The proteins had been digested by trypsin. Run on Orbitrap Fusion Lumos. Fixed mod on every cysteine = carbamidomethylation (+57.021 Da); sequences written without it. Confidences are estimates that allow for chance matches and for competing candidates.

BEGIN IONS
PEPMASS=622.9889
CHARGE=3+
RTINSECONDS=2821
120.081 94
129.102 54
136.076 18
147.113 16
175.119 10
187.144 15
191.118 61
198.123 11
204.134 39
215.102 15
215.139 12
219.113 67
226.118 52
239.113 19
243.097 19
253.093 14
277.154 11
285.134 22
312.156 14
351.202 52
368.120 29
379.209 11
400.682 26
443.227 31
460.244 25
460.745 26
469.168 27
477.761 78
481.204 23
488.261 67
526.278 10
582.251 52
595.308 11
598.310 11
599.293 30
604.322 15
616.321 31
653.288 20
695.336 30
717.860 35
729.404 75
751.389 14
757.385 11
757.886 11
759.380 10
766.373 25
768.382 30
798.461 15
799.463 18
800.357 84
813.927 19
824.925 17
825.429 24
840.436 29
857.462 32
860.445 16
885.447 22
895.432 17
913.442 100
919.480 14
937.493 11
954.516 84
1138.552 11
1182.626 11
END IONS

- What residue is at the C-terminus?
  K, lysine.

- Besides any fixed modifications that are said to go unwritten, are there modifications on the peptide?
  The answer is no.

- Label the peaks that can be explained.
  147.113: y1 +K, 204.134: y2 +G, 351.202: y3 +F, 488.261: y4 +H, 616.321: y5 +Q, 729.404: y6 +L, 857.462: y7 +Q, 954.516: y8 +P, 477.761: y8++, 1182.626: y10 +DL, 717.860: y12++ +HD, 768.382: y13++ +T, 824.925: y14++ +L, 860.445: y15++ +A, 219.113: b2 +FA, 800.357: b7, 400.682: b7++, 913.442: b8 +L, 1138.552: b10 +PQ, 129.102: y1-H2O, 599.293: y5-NH3, 840.436: y7-NH3, 937.493: y8-NH3, 759.380: y13-H2O++, 895.432: b8-H2O, 191.118: a2, 885.447: a8, 187.144: internal-LT-CO, 198.123: internal-PQ-CO, 215.139: internal-LT, 226.118: internal-PQ, 239.113: internal-TH, 253.093: internal-HD, 285.134: internal-HF, 368.120: internal-HDD, 379.209: internal-LQH, 469.168: internal-THDD, 481.204: internal-HDDL, 526.278: internal-LQHF, 604.322: internal-PQLQH, 751.389: internal-PQLQHF, 120.081: Imm-F, 825.429: y14++ iso1

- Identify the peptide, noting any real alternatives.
  1. FALTHDDLPQLQHFGK, very strong, 99%

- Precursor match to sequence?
  The expected m/z is 622.9881, making the error +1.3 ppm.

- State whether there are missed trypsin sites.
  Missed sites: 0.